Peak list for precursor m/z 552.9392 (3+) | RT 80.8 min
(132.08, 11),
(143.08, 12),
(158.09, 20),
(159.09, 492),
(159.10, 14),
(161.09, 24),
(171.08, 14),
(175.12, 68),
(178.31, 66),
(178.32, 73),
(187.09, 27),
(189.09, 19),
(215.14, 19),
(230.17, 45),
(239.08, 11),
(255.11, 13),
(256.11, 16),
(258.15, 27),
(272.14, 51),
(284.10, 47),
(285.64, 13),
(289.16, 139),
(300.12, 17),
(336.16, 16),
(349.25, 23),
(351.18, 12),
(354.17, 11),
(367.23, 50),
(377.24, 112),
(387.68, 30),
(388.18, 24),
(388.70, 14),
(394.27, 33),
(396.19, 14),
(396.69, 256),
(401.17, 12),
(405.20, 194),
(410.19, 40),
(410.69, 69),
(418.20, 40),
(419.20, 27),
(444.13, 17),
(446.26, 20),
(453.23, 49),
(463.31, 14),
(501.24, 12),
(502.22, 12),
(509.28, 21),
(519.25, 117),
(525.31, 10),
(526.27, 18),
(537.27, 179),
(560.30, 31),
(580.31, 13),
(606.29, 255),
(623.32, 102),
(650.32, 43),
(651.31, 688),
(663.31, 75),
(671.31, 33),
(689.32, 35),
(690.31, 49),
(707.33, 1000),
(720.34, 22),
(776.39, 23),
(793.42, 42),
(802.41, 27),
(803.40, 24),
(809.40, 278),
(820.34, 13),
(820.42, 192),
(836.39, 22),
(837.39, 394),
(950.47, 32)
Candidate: (tmt)-FC(cam)NWITSTENR
Match confidence: near certain, 99%
Modifications: a TMT 6/10/11-plex tag on the N-terminus and carbamidomethylation on C2
Calculated monoisotopic mass: 1655.7929 Da
Mass error: +1.7 ppm
Share of listed intensity explained: 74%
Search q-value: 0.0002
Protein: Photosystem II protein D1 (psbA, P83755)
Taxon: Arabidopsis thaliana
Order not fixed by the main ion series: none
Fragment annotation:
  175.12 y1+
  289.16 y2+
  418.20 y3+
  519.25 y4+
  606.29 y5+
  707.33 y6+
  354.17 y6++
  820.42 y7+
  377.24 b1+
  537.27 b2+
  651.31 b3+
  837.39 b4+
  950.47 b5+
  158.09 y1-NH3+
  272.14 y2-NH3+
  501.24 y4-H2O+
  502.22 y4-NH3+
  689.32 y6-H2O+
  690.31 y6-NH3+
  802.41 y7-H2O+
  349.25 a1+
  509.28 a2+
  623.32 a3+
  809.40 a4+
  161.09 internal-TS-CO
  171.08 internal-TS-H2O
  189.09 internal-TS
  215.14 internal-IT
  159.09 immonium W
  230.17 cleaved tag

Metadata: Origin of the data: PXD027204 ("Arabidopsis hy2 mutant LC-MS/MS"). The sample was prepared from Arabidopsis thaliana. The sample: strain: Col-4; material: seedlings; genotype: wild type; medium: half-strength Murashige and Skoog, 1% sucrose, agar; fraction: 5. Protein cleavage by trypsin. Measured on Orbitrap Fusion Lumos (HCD).